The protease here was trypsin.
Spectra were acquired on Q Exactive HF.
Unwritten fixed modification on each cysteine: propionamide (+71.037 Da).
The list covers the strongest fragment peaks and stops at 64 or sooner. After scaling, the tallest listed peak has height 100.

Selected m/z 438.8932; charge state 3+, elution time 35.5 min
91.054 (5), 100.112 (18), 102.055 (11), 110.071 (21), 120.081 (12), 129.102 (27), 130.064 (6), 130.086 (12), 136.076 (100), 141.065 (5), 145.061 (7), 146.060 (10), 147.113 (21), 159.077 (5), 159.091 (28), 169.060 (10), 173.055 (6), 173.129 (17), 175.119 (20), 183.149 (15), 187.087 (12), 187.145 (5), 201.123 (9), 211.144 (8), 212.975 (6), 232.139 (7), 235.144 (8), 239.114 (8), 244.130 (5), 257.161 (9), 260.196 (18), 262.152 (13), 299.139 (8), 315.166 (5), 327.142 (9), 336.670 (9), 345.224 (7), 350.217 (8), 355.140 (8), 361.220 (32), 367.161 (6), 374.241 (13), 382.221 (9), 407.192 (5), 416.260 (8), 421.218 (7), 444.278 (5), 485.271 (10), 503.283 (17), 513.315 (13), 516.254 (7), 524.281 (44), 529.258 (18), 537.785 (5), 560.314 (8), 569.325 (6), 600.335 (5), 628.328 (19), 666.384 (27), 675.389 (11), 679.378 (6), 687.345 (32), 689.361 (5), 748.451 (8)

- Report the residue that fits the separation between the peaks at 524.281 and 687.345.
  The step is 163.064; tyrosine (Y) has residue mass 163.063 and matches it.

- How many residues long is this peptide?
  Residue count: 11.

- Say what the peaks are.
  136.076: Y immonium | 175.119: y1 | 244.130: b2 | 262.152: y2 | 361.220: y3 | 524.281: y4 | 529.258: b5 | 600.335: a6 | 628.328: b6 | 687.345: y5

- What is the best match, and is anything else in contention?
  - KDDVAVYYVSR (99%)

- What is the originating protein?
  long-chain-fatty-acid--CoA ligase (SLC27A2, F1MQP2), residues 174 to 184.

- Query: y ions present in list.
  y1, y2, y3, y4 and y5.

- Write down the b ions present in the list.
  b2, b5 and b6.